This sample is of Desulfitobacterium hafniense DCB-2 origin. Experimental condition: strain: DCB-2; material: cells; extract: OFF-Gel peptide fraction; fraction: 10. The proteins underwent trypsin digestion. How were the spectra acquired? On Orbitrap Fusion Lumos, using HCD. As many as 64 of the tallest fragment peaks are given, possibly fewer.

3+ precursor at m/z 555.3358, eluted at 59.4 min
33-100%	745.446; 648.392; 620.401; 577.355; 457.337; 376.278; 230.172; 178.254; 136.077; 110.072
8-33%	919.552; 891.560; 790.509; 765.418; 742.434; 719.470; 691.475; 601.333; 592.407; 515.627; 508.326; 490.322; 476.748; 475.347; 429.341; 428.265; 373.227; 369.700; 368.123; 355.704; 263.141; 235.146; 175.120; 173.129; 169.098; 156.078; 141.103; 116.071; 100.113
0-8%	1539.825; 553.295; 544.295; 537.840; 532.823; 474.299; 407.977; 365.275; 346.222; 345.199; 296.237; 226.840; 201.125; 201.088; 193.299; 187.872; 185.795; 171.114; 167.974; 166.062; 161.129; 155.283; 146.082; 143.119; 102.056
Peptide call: K(+229.16)VYVAEPASNK(+229.16)
Probability correct: 0.99
Modifications: a TMT 6/10/11-plex tag on K1 and a TMT 6/10/11-plex tag on K11
Elemental formula: C70[13C]8H128N16[15N]2O21
Calculated mass: 1662.9711 Da
Precursor mass error: +8.7 ppm
Bond coverage: 9 of 10
Protein match: 4Fe-4S ferredoxin iron-sulfur binding domain protein (Dhaf_3360, B8G2M8)
Observed mass: 1662.986 Da
Residues whose order the peaks leave open: K1-V2
Assignments: y1 376.278, y2 490.322, y3 577.355, y4 648.392, y5 745.446, y5++ 373.227, b2 457.337, b3 620.401, b4 719.470, b5 790.509, b6 919.552, a2 429.341, a3 592.407, a4 691.475, a6 891.560, int(PA-CO) 141.103, int(VA-CO) 143.119, int(PA) 169.098, int(VA) 171.114, int(AE) 201.088, int(VY-CO) 235.146, int(VY) 263.141, imm. E 102.056, imm. Y 136.077, tag ion 230.172